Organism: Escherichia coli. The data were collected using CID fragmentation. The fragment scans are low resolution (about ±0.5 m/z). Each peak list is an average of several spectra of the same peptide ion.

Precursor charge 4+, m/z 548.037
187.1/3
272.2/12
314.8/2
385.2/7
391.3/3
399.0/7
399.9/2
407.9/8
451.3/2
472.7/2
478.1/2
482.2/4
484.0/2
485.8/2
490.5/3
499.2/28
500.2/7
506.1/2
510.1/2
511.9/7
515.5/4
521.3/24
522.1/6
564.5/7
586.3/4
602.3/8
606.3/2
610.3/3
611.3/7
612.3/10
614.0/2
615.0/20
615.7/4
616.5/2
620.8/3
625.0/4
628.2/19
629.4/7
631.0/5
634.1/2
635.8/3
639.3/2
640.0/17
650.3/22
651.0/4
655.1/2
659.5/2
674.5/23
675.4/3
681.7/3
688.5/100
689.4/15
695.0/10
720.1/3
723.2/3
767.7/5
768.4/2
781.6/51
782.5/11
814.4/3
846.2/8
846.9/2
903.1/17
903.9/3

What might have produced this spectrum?
VDVHAIAHLTGGGFWENIPR - 0.99

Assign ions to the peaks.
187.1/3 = a2
272.2/12 = y2
314.8/2 = unknown
385.2/7 = y3
391.3/3 = unknown
399.0/7 = unknown
399.9/2 = unknown
407.9/8 = y6^2
451.3/2 = b4
472.7/2 = unknown
478.1/2 = unknown
482.2/4 = y4-17
484.0/2 = unknown
485.8/2 = unknown
490.5/3 = unknown
499.2/28 = y4
500.2/7 = y4 M+1
506.1/2 = unknown
510.1/2 = unknown
511.9/7 = unknown
515.5/4 = unknown
521.3/24 = b15^3
522.1/6 = unknown
564.5/7 = unknown
586.3/4 = b12^2
602.3/8 = unknown
606.3/2 = unknown
610.3/3 = y5-18
611.3/7 = y5-17
612.3/10 = unknown
614.0/2 = unknown
615.0/20 = b13^2
615.7/4 = unknown
616.5/2 = unknown
620.8/3 = unknown
625.0/4 = unknown
628.2/19 = y5
629.4/7 = unknown
631.0/5 = unknown
634.1/2 = unknown
635.8/3 = unknown
639.3/2 = unknown
640.0/17 = b18^3
650.3/22 = unknown
651.0/4 = unknown
655.1/2 = unknown
659.5/2 = unknown
674.5/23 = unknown
675.4/3 = unknown
681.7/3 = unknown
688.5/100 = b14^2
689.4/15 = unknown
695.0/10 = unknown
720.1/3 = unknown
723.2/3 = unknown
767.7/5 = unknown
768.4/2 = unknown
781.6/51 = b15^2
782.5/11 = unknown
814.4/3 = y6
846.2/8 = b16^2
846.9/2 = unknown
903.1/17 = b17^2
903.9/3 = unknown

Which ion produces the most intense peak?
The ion b14^2 accounts for m/z 688.5: the first 14 residues (VDVHAIAHLTGGGF), charge 2+.